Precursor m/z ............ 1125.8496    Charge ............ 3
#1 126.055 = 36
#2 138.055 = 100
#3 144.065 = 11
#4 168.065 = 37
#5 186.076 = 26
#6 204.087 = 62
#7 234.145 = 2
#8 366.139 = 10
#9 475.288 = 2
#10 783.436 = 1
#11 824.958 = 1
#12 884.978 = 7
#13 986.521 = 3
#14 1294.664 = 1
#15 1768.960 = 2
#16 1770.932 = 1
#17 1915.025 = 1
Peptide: unassigned

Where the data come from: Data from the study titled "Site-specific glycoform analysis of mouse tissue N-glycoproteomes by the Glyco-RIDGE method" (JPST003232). The sample was sourced from Mus musculus. The sample: material: stomach. The sample was digested using trypsin. Tandem mass spectra were obtained on LTQ Orbitrap Velos.